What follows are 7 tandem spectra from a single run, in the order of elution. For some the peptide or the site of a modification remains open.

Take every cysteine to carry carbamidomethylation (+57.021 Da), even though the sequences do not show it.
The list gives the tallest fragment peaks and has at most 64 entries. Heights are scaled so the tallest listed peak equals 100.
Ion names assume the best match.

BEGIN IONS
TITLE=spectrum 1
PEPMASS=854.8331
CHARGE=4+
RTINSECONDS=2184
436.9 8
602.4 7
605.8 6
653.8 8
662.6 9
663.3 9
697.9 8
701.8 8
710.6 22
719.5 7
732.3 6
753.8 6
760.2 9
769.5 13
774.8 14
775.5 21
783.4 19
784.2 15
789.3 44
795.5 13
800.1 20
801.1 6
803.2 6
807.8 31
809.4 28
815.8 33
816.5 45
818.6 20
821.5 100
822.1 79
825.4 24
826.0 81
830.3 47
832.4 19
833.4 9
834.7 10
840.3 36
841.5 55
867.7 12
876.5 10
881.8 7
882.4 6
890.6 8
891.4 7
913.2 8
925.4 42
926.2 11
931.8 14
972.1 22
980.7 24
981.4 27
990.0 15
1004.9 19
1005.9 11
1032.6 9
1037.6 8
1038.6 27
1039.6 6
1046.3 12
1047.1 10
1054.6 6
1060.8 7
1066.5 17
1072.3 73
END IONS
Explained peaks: y27^3 (1072.3), b15^2 (841.5), precursor-H3PO4^4 (830.3), y15^2 (925.4), y8 (1066.5), y16^2 (990.0), y14^2 (867.7), y17^2 or b18^2 (1046.3), y15-H3PO4^2 (876.5), y23^3 (913.2), b13^2 (719.5), y10^2 (605.8), y12^2 (753.8), b19-H3PO4^2 (1054.6)
Best candidate: SNTTCDGDKESEIEDVET[Phospho]DSGNS[Phospho]PEDLRR with an M+1 precursor - low; SNTTCDGDKESEIEDVET[Phospho]DS[Phospho]GNSPEDLRR with an M+1 precursor - very low; SNTTCDGDKESEIEDVETDS[Phospho]GNS[Phospho]PEDLRR with an M+1 precursor - very low; SN[Deamidated]TTCDGDKESEIEDVET[Phospho]DS[Phospho]GNSPEDLRR - very low

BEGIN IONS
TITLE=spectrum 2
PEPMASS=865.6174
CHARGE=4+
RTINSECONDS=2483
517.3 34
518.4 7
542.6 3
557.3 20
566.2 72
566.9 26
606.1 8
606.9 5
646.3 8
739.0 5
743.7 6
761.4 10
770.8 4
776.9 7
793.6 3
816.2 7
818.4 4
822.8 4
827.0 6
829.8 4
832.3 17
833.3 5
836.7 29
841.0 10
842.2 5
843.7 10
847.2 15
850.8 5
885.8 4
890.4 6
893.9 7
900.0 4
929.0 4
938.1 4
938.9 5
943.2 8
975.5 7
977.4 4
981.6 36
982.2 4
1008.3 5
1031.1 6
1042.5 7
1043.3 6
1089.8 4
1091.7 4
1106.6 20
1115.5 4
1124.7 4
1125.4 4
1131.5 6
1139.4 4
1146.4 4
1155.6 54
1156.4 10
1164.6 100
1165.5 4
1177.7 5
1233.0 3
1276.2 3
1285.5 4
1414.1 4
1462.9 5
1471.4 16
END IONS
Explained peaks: b20^2 (1164.6), y11^2 (566.2), b20-H2O^2 (1155.6), b26^3 or a10 (981.6), y5 (517.3), y15^2 (836.7), b27-H3PO4^2 (1471.4), b15^2 (843.7), y7 (761.4), y17^2 or y18-H3PO4^2 (943.2), y6 (646.3), y5+i (518.4), y8 (890.4), y11 (1131.5), b20-H3PO4^2 (1115.5), b17-H3PO4^2 (929.0), y9 (977.4)
Best candidate: ERPLGLTNGAHYS[Phospho]PLTS[Phospho]DEEPGSEDEPSSAR with an M+1 precursor - low; ERPLGLTNGAHYS[Phospho]PLT[Phospho]SDEEPGSEDEPSSAR with an M+1 precursor - very low; ERPLGLTNGAHY[Phospho]SPLTS[Phospho]DEEPGSEDEPSSAR with an M+1 precursor - very low; ERPLGLTNGAHY[Phospho]S[Phospho]PLTSDEEPGSEDEPSSAR with an M+1 precursor - very low
The peaks do not settle the modification site.

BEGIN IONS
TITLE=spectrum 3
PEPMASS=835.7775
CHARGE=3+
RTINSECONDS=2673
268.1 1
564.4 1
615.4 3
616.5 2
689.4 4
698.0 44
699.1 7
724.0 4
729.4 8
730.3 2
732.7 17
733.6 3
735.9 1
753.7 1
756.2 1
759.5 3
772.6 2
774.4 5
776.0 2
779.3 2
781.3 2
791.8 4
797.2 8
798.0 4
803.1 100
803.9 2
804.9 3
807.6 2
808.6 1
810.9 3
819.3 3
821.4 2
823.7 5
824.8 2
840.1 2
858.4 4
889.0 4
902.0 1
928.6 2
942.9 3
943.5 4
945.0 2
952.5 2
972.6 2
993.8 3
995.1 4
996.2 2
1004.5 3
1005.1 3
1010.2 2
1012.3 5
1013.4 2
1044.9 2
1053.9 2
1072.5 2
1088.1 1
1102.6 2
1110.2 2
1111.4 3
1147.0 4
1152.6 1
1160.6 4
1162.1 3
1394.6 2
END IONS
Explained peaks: precursor-H3PO4^3 (803.1), y14^2 (698.0), y15-H3PO4^2 (732.7), y8 (729.4), b9 (943.5), y9 (858.4), y22^2 (1160.6), y7 (615.4), y20-H3PO4^2 (1004.5), y11 (1072.5), y8+i (730.3)
Best candidate: IATISLESKS[Phospho]PPKTLENGGGLVGR with an M+1 precursor - high; IATISLESKSPPKT[Phospho]LENGGGLVGR with an M+1 precursor - very low
The peaks do not settle the modification site.

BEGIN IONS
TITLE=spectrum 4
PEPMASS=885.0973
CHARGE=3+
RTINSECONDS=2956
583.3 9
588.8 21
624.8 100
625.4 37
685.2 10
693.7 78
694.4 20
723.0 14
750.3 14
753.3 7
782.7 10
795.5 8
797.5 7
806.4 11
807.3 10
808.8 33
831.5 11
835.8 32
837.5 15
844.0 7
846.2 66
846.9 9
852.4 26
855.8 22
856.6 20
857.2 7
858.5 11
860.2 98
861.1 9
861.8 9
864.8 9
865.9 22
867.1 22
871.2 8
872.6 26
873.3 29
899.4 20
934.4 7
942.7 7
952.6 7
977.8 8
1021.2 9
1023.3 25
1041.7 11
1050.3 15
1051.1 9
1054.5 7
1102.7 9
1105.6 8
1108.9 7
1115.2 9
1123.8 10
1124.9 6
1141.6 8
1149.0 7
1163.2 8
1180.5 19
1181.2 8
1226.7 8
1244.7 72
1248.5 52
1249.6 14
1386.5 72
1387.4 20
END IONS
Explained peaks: y10^2 (624.8), b13-H2O^2 (693.7), b13-H2O (1386.5), b22-H2O^2 (1244.7), y15^2 (846.2), y10 (1248.5), y21^3 (808.8), precursor-H3PO4^3 (852.4), y8 or y18^2 (1023.3), b13-H2O+i (1387.4), b16-H2O^2 (899.4), b21-H2O^2 (1180.5), y7 or y15-H2O^2 (837.5), y6 (750.3), y10+i (1249.6), b15-H2O^2 (806.4), b20-H2O^2 (1123.8), y13^2 (753.3), b17-H2O^2 (942.7)
Best candidate: EVPDS[Phospho]PKKDASGLPQWSSQFLQK with an M+1 precursor - moderate; EVPDSPKKDAS[Phospho]GLPQWSSQFLQK with an M+1 precursor - very low
The peaks do not settle the modification site.

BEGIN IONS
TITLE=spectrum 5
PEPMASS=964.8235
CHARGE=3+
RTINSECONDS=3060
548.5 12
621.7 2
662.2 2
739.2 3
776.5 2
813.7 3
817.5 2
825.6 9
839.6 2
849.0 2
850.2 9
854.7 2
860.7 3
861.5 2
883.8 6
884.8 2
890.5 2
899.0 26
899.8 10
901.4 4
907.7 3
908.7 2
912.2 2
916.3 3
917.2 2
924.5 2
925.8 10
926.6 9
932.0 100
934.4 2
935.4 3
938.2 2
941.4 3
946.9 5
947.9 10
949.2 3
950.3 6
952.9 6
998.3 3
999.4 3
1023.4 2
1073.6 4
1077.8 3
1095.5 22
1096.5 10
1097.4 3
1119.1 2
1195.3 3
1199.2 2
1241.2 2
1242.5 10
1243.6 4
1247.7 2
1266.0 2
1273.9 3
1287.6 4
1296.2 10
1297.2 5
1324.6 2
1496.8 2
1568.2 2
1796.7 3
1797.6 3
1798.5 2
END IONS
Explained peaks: precursor-H3PO4^3 (932.0), y10 (1095.5), y10^2 or b10^2 (548.5), b16^2 (947.9), y22^2 (1296.2), y11 (1242.5), b15-H3PO4^2 (850.2), b14^2 (825.6), y11+i (1243.6), b15+i (1797.6), b15 (1796.7), b22^2 (1273.9)
Best candidate: TAKPTYLGS[Phospho]PVKYYFPPIANEETPK with an M+1 precursor - low; TAKPTY[Phospho]LGSPVKYYFPPIANEETPK with an M+1 precursor - very low; TAKPT[Phospho]YLGSPVKYYFPPIANEETPK with an M+1 precursor - very low
The peaks do not settle the modification site.

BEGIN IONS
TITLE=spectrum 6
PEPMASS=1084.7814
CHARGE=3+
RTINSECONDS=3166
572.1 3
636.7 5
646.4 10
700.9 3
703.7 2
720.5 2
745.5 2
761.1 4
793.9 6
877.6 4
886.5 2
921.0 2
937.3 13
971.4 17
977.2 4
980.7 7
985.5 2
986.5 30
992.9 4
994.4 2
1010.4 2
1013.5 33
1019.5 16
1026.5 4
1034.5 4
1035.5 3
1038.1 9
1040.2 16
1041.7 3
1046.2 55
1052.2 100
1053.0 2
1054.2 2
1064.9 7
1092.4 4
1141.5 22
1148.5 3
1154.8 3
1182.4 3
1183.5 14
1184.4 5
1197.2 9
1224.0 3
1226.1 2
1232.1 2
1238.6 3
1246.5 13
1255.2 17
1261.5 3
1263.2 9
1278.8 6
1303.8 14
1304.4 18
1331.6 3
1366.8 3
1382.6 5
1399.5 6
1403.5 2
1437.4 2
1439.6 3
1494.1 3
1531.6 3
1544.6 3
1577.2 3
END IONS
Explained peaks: precursor-H3PO4^3 (1052.2), b15-H3PO4^2 (986.5), b17^2 (1141.5), b20^2 (1304.4), b20-H3PO4^2 (1255.2), y9 (971.4), y11 (1183.5), b19^2 (1246.5), y6 (646.4), b19-H3PO4^2 (1197.2), b10-H3PO4^2 (636.7), y11+i (1184.4), b13-H3PO4^2 (877.6), b17-H3PO4^2 (1092.4), b11-H3PO4 (1439.6), b14-H3PO4^2 (921.0), b11-H3PO4^2 (720.5)
Best candidate: RRQFDEES[Phospho]LES[Phospho]FS[Phospho]SMPDPIDPTTVTK - low; RRQFDEES[Phospho]LES[Phospho]FSS[Phospho]MPDPIDPTTVTK - low
The peaks do not settle the modification site.

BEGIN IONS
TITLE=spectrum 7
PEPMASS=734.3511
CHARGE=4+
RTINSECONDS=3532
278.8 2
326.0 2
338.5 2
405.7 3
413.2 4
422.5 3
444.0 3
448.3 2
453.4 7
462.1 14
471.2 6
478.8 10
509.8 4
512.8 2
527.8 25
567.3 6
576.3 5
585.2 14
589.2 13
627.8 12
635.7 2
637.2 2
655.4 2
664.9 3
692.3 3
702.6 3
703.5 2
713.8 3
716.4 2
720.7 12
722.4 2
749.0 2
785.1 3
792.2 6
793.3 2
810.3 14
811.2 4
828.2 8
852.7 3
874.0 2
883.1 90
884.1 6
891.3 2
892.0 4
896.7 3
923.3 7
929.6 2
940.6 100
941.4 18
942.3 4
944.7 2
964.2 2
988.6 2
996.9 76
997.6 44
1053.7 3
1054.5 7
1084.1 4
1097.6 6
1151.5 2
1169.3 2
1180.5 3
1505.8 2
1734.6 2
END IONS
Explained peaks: y16^2 (940.6), y15^2 (883.1), y17^2 (996.9), b10^2 (527.8), b8-H2O (810.3), b11^2 or b12-H3PO4^2 (585.2), y7^2 (462.1), y15^3 (589.2), y16^3 (627.8), b10-H3PO4^2 (478.8), b8 (828.2), b10 (1054.5), b9-H2O (923.3), b9^2 (471.2), b8-H2O+i (811.2), b9-H3PO4^2 (422.5), y18^2 (1053.7), b6-NH3 (637.2), y15-H2O^2 (874.0), b6-H3PO4^2 (278.8), b11-H2O (1151.5)
Best candidate: RGS[Phospho]GDTSSLIDPDTSLSELRDIYDLK with an M+1 precursor - low; RGSGDT[Phospho]SSLIDPDTSLSELRDIYDLK with an M+1 precursor - very low; RGSGDTS[Phospho]SLIDPDTSLSELRDIYDLK with an M+1 precursor - very low
The peaks do not settle the modification site.

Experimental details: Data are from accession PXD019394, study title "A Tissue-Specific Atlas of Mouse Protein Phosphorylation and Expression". Species sampled: Mus musculus. Sample details: run type: fraction series; material: testis; extract: phosphopeptides, SCX-IMAC enrichment; fraction: 10. Protease used: trypsin. Fragmentation: CID; instrument: LTQ Orbitrap. Low-resolution MS/MS; allow 0.5 m/z on fragment masses.